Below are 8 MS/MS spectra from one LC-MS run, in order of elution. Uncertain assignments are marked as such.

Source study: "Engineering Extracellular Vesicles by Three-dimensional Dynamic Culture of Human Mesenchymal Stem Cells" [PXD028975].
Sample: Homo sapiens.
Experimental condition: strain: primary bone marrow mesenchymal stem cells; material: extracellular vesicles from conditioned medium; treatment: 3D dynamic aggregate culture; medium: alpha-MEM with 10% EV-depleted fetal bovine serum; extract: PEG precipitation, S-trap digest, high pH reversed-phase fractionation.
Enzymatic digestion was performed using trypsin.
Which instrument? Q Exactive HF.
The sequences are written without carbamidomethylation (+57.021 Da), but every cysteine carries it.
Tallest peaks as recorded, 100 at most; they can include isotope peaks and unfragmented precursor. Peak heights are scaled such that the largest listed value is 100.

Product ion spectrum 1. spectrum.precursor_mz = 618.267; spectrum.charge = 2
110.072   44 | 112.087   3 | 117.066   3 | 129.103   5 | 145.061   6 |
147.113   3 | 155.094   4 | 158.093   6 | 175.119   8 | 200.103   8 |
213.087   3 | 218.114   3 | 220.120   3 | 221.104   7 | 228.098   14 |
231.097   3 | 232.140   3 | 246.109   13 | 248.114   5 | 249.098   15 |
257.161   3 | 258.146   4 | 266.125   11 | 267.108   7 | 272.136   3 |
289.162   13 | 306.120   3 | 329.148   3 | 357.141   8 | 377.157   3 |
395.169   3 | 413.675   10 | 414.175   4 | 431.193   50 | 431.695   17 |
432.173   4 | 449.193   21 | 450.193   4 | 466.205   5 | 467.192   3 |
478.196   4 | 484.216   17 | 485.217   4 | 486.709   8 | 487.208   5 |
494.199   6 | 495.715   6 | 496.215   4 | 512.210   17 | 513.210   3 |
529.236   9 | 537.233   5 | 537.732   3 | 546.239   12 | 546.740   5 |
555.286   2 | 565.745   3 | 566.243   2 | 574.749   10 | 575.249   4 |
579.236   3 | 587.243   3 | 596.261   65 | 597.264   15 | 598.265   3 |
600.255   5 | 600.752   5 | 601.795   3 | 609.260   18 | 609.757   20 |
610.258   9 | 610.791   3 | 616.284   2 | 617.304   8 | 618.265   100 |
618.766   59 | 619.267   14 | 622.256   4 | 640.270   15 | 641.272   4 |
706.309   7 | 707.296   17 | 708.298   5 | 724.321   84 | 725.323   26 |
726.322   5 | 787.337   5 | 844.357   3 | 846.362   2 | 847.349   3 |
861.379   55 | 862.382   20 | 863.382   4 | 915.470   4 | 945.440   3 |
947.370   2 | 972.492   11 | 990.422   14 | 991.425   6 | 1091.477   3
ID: SGTEHQFCGGR (near certain)
Modified residues: only the fixed ones
Backbone bonds with an ion: 10 of 10
Organism: Homo sapiens
Cleavage: one end was not made by the enzyme
Annotated peaks: H immonium at 110.072, R-NH3 immonium at 112.087, a2 at 117.066, b2 at 145.061, y1-NH3 at 158.093, y1 at 175.119, internal-TE-H2O at 213.087, a3 at 218.114, b3-H2O at 228.098, internal-TE at 231.097, y2 at 232.140, b3 at 246.109, internal-EH-H2O at 249.098, internal-HQ at 266.125, internal-EH at 267.108, y3-NH3 at 272.136, y3 at 289.162, b4-H2O at 357.141, internal-EHQ-H2O at 377.157, internal-EHQ at 395.169, y7 2+ at 431.193, y7 2+ isotope at 431.695, y4 at 449.193, y4 isotope at 450.193, a5 at 484.216, a5 isotope at 485.217, y8-H2O 2+ at 486.709, y8-H2O 2+ isotope at 487.208, b5-H2O at 494.199, y8 2+ at 495.715, internal-TEHQ at 496.215, b5 at 512.210, b5 isotope at 513.210, y9-H2O 2+ at 537.233, y9-H2O 2+ isotope at 537.732, y9 2+ at 546.239, y9 2+ isotope at 546.740, y10-H2O 2+ at 565.745, y10-H2O 2+ isotope at 566.243, y10 2+ at 574.749, y10 2+ isotope at 575.249, y5-NH3 at 579.236, y5 at 596.261, y5 isotope at 597.264, y5 2nd isotope at 598.265, parent-H2O 2+ at 609.260, parent-NH3 2+ at 609.757, parent-NH3 2+ isotope at 610.258, parent 2+ at 618.265, parent 2+ isotope at 618.766, parent 2+ 2nd isotope at 619.267, b6-H2O at 622.256, b6 at 640.270, b6 isotope at 641.272, y6-NH3 at 707.296, y6-NH3 isotope at 708.298, y6 at 724.321, y6 isotope at 725.323, y6 2nd isotope at 726.322, b7 at 787.337, y7-NH3 at 844.357, y7 at 861.379, y7 isotope at 862.382, y7 2nd isotope at 863.382, b8 at 947.370, y8 at 990.422, y8 isotope at 991.425, y9 at 1091.477

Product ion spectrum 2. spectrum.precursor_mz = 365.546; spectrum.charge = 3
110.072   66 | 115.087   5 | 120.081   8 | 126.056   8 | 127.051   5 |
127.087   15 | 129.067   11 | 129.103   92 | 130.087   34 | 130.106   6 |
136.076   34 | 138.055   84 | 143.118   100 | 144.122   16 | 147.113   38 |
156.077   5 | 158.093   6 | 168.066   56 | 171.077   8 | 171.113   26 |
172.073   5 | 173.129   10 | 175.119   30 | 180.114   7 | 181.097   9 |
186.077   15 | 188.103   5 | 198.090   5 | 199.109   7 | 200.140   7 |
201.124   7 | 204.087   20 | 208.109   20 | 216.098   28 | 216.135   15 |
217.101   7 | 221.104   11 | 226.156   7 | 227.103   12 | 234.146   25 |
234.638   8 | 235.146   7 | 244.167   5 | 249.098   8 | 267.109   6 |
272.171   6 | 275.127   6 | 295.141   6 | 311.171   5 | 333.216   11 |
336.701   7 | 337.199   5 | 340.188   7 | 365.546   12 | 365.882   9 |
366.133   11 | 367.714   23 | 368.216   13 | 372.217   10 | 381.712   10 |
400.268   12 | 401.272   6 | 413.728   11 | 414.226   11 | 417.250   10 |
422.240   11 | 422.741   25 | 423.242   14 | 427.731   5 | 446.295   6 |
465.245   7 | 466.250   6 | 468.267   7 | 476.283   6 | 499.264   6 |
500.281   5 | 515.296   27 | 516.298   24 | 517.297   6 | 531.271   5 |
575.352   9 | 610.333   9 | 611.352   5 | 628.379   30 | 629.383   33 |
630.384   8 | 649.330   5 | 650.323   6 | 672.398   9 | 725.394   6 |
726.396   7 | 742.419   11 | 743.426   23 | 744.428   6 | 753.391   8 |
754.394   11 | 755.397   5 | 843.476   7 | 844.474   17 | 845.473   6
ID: QPS(-h2o)KPEIVSK (very likely)
Modified residues: dehydration on S3
Backbone bonds with an ion: 7 of 9
Organism: Homo sapiens
Annotated peaks: y1-H2O at 129.103, y1-NH3 at 130.087, y1-H2O isotope at 130.106, y1 at 147.113, b2-H2O at 208.109, y2-H2O at 216.135, y2 at 234.146, b3 at 295.141, y3 at 333.216, y6 2+ at 336.701, y6 2+ isotope at 337.199, parent 3+ at 365.546, parent 3+ isotope at 365.882, b7 2+ at 381.712, b8-H2O 2+ at 422.240, b8-NH3 2+ at 422.741, b8-NH3 2+ isotope at 423.242, y4 at 446.295, y5 at 575.352, b6 at 649.330, y6 at 672.398, b8-H2O at 843.476, b8-NH3 at 844.474, b8-NH3 isotope at 845.473

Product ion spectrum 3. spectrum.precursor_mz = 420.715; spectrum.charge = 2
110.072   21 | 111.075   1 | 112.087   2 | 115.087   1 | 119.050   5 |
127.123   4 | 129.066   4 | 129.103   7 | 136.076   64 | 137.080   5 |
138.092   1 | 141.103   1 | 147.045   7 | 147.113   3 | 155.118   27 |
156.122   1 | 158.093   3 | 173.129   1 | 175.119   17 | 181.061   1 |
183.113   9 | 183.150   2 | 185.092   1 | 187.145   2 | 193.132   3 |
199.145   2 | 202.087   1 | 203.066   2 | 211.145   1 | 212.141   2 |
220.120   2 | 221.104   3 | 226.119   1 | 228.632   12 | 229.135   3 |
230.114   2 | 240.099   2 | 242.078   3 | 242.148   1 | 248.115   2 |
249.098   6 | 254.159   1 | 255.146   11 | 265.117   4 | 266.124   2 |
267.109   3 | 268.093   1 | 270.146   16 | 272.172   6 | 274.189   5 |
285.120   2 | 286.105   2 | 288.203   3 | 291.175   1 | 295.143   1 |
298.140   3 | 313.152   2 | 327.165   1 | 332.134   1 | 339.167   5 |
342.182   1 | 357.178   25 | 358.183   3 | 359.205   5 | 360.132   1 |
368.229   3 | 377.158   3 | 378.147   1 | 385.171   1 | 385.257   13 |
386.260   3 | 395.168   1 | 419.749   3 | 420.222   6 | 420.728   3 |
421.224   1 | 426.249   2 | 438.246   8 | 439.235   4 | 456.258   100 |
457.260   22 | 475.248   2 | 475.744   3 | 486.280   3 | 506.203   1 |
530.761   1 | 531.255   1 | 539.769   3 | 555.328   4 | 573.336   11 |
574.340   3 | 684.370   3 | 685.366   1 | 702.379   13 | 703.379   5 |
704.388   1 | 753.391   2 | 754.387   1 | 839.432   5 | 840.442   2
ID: SDT(-h2o)VPSPR (likely); SD(-h2o)TVPSPR (long shot)
Same sequence; the site is what is uncertain.
Organism: Homo sapiens
Annotated peaks for the leading candidate: R-NH3 immonium at 112.087, y1-NH3 at 158.093, y1 at 175.119, b2 at 203.066, y4-NH3 2+ at 220.120, y4 2+ at 228.632, y4 2+ isotope at 229.135, y2-NH3 at 255.146, b3-H2O at 268.093, y2 at 272.172, b3 at 286.105, internal-DT(-h2o)V at 298.140, y3-NH3 at 342.182, a4 at 357.178, a4 isotope at 358.183, y3 at 359.205, b4 at 385.171, y4-H2O at 438.246, y4-NH3 at 439.235, y4 at 456.258, y4 isotope at 457.260, y5 at 555.328, y7 at 753.391

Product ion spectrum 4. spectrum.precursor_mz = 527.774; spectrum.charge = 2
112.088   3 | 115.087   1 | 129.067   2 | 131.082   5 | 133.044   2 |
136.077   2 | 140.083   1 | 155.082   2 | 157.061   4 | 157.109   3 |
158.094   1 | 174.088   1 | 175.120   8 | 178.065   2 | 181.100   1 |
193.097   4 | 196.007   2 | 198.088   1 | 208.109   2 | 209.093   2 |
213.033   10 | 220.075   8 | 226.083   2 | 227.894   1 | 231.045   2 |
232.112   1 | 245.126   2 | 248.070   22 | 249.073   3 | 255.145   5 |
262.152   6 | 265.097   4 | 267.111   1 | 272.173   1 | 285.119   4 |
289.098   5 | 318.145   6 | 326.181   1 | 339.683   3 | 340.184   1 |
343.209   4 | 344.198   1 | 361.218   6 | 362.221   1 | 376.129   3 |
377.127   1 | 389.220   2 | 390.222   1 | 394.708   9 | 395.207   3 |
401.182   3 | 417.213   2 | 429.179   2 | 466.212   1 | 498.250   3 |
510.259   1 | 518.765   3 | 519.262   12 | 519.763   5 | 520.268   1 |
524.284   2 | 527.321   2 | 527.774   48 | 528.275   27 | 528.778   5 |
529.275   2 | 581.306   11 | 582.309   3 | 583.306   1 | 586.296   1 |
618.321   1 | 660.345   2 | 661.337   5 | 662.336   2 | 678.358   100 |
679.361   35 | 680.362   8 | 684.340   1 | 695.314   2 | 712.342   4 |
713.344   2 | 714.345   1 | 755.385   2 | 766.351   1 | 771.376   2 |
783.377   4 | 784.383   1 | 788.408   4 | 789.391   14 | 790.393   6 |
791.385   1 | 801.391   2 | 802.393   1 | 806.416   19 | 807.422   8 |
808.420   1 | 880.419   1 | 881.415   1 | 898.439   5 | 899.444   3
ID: RPSQGGEAPR (very likely)
Modified residues: none
Backbone bonds with an ion: 6 of 9
Organism: Homo sapiens
Cleavage: one end was not made by the enzyme
Annotated peaks: R-NH3 immonium at 112.088, y1-H2O at 157.109, y1-NH3 at 158.094, y1 at 175.120, y2-NH3 at 255.145, y2 at 272.173, y3-NH3 at 326.181, y3 at 343.209, parent-H2O 2+ at 518.765, parent-NH3 2+ at 519.262, parent-NH3 2+ isotope at 519.763, parent-NH3 2+ 2nd isotope at 520.268, parent 2+ at 527.774, parent 2+ isotope at 528.275, parent 2+ 2nd isotope at 528.778, parent 2+ 3rd isotope at 529.275, y6 at 586.296, a7 at 684.340, b7-NH3 at 695.314, b7 at 712.342, b7 isotope at 713.344, b7 2nd isotope at 714.345, a8 at 755.385, b8-NH3 at 766.351, b8 at 783.377, b8 isotope at 784.383, y8 at 801.391, y8 isotope at 802.393, b9 at 880.419, y9 at 898.439, y9 isotope at 899.444

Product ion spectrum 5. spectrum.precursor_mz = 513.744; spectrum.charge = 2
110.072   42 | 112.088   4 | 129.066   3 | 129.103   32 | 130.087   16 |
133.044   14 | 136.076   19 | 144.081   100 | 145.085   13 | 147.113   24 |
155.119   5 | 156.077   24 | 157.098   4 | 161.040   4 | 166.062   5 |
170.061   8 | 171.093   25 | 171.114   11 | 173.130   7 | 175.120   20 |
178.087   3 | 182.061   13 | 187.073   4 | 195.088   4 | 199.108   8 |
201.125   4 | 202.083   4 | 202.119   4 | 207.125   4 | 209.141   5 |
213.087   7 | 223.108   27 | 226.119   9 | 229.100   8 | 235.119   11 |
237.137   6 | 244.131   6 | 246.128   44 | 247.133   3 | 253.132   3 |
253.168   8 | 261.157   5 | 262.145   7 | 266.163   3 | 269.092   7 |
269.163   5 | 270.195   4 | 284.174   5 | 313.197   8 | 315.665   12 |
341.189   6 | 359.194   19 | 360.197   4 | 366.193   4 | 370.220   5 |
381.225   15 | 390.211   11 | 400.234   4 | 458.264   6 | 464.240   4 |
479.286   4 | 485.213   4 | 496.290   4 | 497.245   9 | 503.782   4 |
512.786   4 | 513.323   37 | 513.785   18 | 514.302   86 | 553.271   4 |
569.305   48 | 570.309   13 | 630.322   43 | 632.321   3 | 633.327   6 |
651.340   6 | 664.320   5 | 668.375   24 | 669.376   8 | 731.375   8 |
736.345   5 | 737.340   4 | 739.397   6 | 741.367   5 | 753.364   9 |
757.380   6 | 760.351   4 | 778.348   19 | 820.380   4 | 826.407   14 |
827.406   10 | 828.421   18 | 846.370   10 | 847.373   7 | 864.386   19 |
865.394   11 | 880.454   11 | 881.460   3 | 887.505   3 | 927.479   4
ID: unknown

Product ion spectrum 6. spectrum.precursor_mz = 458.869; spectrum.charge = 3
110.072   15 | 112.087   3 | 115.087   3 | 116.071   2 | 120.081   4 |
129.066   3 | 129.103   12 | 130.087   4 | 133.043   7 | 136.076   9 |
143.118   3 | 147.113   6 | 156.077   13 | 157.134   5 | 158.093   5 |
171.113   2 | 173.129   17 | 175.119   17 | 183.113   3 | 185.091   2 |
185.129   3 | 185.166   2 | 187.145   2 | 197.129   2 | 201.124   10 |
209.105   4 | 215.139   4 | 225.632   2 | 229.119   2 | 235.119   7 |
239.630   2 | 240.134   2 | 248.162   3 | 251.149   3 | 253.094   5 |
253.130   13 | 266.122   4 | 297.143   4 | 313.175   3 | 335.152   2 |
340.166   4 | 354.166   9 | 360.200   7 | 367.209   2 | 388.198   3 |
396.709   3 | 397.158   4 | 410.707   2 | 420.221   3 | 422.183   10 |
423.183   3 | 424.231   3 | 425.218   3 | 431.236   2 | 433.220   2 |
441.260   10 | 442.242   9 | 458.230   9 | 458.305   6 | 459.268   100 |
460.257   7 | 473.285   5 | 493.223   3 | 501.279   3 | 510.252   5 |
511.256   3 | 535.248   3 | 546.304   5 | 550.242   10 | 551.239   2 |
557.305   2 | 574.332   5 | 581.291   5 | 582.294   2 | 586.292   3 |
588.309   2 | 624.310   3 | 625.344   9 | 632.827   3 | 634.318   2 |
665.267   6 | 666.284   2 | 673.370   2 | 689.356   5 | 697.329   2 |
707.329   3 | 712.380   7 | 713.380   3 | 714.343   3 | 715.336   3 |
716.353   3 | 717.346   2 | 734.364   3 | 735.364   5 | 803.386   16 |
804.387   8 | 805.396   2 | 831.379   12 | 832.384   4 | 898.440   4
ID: AHGMLAEDGASCR (near certain)
Modified residues: only the fixed ones
Backbone bonds with an ion: 11 of 12
Organism: Homo sapiens
Cleavage: one end was not made by the enzyme
Annotated peaks: H immonium at 110.072, R-NH3 immonium at 112.087, C(cam) immonium at 133.043, y1-NH3 at 158.093, y1 at 175.119, b2 at 209.105, b3 at 266.122, y2 at 335.152, b4 at 397.158, y3 at 422.183, y3 isotope at 423.183, y4 at 493.223, b5 at 510.252, b5 isotope at 511.256, y5 at 550.242, b6 at 581.291, b6 isotope at 582.294, y6 at 665.267

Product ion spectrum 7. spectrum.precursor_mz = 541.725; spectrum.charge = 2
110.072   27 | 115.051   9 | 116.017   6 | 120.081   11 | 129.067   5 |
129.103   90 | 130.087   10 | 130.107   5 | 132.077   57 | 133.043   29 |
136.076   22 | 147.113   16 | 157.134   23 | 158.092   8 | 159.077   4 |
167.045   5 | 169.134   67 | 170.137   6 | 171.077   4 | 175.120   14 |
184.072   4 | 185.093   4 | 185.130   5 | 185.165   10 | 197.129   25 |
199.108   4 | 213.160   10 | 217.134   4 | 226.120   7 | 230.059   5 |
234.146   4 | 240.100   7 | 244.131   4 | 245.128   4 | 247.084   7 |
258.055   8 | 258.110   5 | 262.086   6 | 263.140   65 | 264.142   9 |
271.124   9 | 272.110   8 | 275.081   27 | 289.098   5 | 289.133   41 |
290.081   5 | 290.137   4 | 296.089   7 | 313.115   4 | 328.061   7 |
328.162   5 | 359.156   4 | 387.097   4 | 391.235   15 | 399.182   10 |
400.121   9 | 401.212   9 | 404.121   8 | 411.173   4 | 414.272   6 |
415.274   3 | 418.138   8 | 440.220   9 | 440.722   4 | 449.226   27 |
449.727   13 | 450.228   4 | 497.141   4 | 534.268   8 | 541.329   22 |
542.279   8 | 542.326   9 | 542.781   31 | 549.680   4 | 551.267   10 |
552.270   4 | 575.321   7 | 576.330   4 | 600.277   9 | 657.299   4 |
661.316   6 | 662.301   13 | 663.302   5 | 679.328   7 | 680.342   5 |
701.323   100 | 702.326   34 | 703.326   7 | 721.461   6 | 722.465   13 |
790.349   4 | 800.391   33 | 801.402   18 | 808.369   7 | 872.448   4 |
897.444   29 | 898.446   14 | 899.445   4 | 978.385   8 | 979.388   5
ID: NCEQCKPF (near certain)
Modified residues: only the fixed ones
Backbone bonds with an ion: 5 of 7
Organism: Homo sapiens
Cleavage: one end was not made by the enzyme
Annotated peaks: F immonium at 120.081, C(cam) immonium at 133.043, y2-H2O at 245.128, a2 at 247.084, b2-NH3 at 258.055, y2 at 263.140, y2 isotope at 264.142, b2 at 275.081, b3-NH3 at 387.097, y3 at 391.235, b3 at 404.121, y4 at 551.267, y4 isotope at 552.270, y5-NH3 at 662.301, y5-NH3 isotope at 663.302, y5 at 679.328, y6-H2O at 790.349, y6 at 808.369

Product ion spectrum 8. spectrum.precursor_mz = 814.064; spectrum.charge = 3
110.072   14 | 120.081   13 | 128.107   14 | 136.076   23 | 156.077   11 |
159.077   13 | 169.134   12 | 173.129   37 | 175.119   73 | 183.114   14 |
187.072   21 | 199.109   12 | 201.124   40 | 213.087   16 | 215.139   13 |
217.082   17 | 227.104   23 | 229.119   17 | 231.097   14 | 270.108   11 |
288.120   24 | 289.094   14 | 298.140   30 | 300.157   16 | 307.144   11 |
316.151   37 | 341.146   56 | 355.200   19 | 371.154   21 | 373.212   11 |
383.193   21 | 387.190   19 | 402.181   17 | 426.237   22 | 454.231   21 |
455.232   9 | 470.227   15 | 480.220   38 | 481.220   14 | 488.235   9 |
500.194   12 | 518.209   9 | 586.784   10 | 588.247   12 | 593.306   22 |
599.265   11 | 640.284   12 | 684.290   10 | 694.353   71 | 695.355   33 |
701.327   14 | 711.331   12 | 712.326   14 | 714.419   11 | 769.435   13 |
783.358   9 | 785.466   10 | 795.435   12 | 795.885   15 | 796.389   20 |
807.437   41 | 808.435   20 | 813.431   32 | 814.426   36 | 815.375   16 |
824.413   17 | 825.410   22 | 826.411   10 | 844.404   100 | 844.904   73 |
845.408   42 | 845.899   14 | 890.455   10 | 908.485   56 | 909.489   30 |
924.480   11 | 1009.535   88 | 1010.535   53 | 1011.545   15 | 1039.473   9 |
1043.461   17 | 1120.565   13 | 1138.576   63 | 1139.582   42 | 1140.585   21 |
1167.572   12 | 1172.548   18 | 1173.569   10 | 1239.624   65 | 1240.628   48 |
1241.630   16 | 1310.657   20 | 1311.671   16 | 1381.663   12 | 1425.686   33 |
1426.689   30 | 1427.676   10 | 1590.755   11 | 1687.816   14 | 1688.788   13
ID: DAIPENLPPLTADFAEDKD(-h2o)VCK (long shot); DAIPENLPPLTAD(-h2o)FAEDKDVCK (long shot); DAIPENLPPLTADFAED(-h2o)KDVCK (long shot); DAIPENLPPLT(-h2o)ADFAEDKDVCK (long shot)
Same sequence; the site is what is uncertain.
Annotated peaks for the leading candidate: F immonium at 120.081, a2 at 159.077, b2 at 187.072, b3 at 300.157, y2 at 307.144, b6 at 640.284, y14 2+ at 795.885, y14 2+ isotope at 796.389, y15 2+ at 844.404, y15 2+ isotope at 844.904, y15 2+ 2nd isotope at 845.408, y14 at 1590.755, y15 at 1687.816